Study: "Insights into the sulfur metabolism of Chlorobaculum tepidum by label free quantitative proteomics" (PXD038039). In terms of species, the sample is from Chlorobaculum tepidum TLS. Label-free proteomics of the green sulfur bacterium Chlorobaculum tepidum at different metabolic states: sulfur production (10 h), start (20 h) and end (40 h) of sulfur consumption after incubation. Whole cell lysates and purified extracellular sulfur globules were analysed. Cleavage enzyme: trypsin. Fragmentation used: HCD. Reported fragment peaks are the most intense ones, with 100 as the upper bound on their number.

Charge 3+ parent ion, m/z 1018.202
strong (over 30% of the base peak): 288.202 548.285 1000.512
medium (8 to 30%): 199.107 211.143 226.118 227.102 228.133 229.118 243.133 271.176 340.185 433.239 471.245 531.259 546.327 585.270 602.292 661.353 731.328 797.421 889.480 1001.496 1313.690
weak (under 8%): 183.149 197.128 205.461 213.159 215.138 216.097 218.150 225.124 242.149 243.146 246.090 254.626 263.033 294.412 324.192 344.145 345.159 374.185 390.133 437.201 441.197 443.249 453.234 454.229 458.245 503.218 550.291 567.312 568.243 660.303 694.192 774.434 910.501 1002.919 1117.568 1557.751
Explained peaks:
183.149: a2
211.143: b2
218.150: y2
340.185: b3
344.145: int. VED
345.159: int. NMV
374.185: int. MNK
433.239: y4
441.197: int. DEPV
454.229: int. PELN
458.245: int. LNMV
546.327: y5
550.291: b5-17
567.312: b5
585.270: int. PELNM
661.353: y6
774.434: y7
797.421: b7
910.501: b8
1117.568: y10
1313.690: y12
1557.751: y14
Best hit: LPELNMVIVMNKLDEPVEDVIDLSQAK (almost certain)
Monoisotopic mass: 3051.5872 Da
From protein: Long-chain-fatty-acid--CoA ligase, putative (CT1156, Q8KD98)
Observed mass: 3051.584 Da
Order taken from the database: L1-P2, L4-N5, M6-V7, V9-L13, D14-E15, P16-V17, E18-V20, S24-Q25, A26-K27